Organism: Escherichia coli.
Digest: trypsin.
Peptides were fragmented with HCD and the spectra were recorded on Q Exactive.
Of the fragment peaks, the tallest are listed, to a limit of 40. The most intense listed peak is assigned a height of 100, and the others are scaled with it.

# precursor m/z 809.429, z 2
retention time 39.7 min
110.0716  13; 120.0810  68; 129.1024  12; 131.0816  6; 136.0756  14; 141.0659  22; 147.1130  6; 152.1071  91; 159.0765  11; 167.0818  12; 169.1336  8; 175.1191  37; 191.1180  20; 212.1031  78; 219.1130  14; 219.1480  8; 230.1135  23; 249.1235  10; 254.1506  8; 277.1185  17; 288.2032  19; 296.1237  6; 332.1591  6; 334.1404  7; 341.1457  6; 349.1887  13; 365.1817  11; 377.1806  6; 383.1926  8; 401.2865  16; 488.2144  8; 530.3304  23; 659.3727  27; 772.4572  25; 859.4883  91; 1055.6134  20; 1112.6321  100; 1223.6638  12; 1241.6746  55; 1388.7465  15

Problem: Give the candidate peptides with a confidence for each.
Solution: GTAFEGK[Crotonyl]SLEEIIR
Estimated probability: 0.99

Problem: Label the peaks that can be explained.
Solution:
Imm-F 120.08
a2 131.08
b2-H2O 141.07
b2 159.08
y1 175.12
internal-AF-CO 191.12
b3-H2O 212.10
internal-AF 219.11
b3 230.11
internal-FE-CO 249.12
internal-GK[Crotonyl] 254.15
internal-FE 277.12
y2 288.20
internal-FEG 334.14
a4 349.19
internal-EGK[Crotonyl]-H2O 365.18
b4 377.18
internal-EGK[Crotonyl] 383.19
y3 401.29
b5-H2O 488.21
y4 530.33
y5 659.37
y6 772.46
y7 859.49
y8 1055.61
y9 1112.63
y10-H2O 1223.66
y10 1241.67
y11 1388.75

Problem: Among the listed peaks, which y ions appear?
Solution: y1, y2, y3, y4, y5, y6, y7, y8, y9, y10 and y11.

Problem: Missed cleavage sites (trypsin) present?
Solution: The peptide contains none.